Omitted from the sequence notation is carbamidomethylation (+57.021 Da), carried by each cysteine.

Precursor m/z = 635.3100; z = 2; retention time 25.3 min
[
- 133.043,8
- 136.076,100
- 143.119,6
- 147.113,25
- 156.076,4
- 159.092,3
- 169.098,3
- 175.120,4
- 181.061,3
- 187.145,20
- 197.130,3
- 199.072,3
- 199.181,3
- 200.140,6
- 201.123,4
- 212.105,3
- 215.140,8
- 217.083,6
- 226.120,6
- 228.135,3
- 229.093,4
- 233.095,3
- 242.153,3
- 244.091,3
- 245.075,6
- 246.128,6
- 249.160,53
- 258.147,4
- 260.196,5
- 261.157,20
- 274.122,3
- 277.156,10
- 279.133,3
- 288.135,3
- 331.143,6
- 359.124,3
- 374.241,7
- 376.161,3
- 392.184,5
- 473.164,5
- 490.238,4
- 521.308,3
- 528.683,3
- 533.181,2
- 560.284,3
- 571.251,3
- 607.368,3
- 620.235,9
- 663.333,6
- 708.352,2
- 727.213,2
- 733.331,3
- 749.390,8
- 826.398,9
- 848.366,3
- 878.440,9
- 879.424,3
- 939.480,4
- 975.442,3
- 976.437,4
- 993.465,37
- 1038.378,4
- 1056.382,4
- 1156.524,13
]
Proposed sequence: LYDENNFLNK
Est. probability: 99%
Mods: none; Theoretical neutral mass: 1268.6037 Da; Precursor error: +1.4 ppm; Explained intensity: 64%; Bond coverage: 8 of 9; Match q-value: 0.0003; Neutral mass: 1268.605 Da
Peak assignments:
[
- 133.043,8 none
- 136.076,100 Y immonium
- 143.119,6 none
- 147.113,25 y1
- 156.076,4 none
- 159.092,3 none
- 169.098,3 none
- 175.120,4 none
- 181.061,3 none
- 187.145,20 none
- 197.130,3 none
- 199.072,3 none
- 199.181,3 none
- 200.140,6 int(LN-CO)
- 201.123,4 none
- 212.105,3 none
- 215.140,8 none
- 217.083,6 int(DE-CO)
- 226.120,6 none
- 228.135,3 int(LN)
- 229.093,4 int(NN)
- 233.095,3 none
- 242.153,3 none
- 244.091,3 none
- 245.075,6 int(DE)
- 246.128,6 none
- 249.160,53 a2
- 258.147,4 none
- 260.196,5 none
- 261.157,20 y2
- 274.122,3 none
- 277.156,10 b2
- 279.133,3 none
- 288.135,3 none
- 331.143,6 none
- 359.124,3 int(DEN)
- 374.241,7 y3
- 376.161,3 int(NNF)
- 392.184,5 b3
- 473.164,5 int(DENN)
- 490.238,4 none
- 521.308,3 y4
- 528.683,3 none
- 533.181,2 none
- 560.284,3 none
- 571.251,3 none
- 607.368,3 none
- 620.235,9 none
- 663.333,6 none
- 708.352,2 none
- 727.213,2 none
- 733.331,3 none
- 749.390,8 y6
- 826.398,9 none
- 848.366,3 none
- 878.440,9 y7
- 879.424,3 none
- 939.480,4 none
- 975.442,3 none
- 976.437,4 y8-NH3
- 993.465,37 y8
- 1038.378,4 none
- 1056.382,4 none
- 1156.524,13 y9
]

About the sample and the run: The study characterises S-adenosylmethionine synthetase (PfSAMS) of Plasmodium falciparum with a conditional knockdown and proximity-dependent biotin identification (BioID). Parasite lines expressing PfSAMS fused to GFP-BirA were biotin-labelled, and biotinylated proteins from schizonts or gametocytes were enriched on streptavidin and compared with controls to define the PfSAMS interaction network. The sample: organism: Plasmodium falciparum; strain: NF54; extract: streptavidin pull-down of biotinylated proteins; method: nanoLC-MS/MS Orbitrap Exploris 480 DDA positive mode. Proteins were digested with trypsin. Method used for fragmentation: HCD.